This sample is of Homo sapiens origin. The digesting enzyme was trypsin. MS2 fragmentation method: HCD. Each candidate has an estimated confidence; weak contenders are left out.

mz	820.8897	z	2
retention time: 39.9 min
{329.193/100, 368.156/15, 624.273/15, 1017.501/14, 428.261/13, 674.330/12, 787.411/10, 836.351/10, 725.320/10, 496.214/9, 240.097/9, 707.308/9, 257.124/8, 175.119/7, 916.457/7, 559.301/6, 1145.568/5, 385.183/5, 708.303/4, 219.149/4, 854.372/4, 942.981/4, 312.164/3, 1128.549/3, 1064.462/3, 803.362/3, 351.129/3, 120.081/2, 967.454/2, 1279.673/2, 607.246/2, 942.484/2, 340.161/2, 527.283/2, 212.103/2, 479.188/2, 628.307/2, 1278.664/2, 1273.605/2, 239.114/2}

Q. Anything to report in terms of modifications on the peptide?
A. Yes, record cyclisation to pyroglutamate on the N-terminus.

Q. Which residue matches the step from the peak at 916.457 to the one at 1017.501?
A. The separation is 101.044, consistent with threonine (T) at residue mass 101.048.

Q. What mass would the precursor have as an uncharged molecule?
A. Using (m/z − 1.00728) × 2, the mass is 1639.765 Da.

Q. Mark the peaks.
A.
175.12  y1+
329.19  y3+
428.26  y4+
559.30  y5+
674.33  y6+
787.41  y7+
916.46  y8+
1017.50  y9+
1145.57  y10+
240.10  b2+
368.16  b3+
496.21  b4+
624.27  b5+
725.32  b6+
967.45  b8+
312.16  y3-NH3+
628.31  y11-H2O++
351.13  b3-NH3+
479.19  b4-NH3+
607.25  b5-NH3+
707.31  b6-H2O+
836.35  b7-H2O+
1064.46  b9-H2O+
212.10  a2+
340.16  a3+
257.12  int. QQ
385.18  int. QQQ

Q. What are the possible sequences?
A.
1. [Gln->pyro-Glu]-QQQQQTELDMVPGR (confident, 99%)

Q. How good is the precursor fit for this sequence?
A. +1.5 ppm, based on a calculated m/z of 820.8885.

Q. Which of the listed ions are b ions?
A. b2, b3, b4, b5, b6 and b8.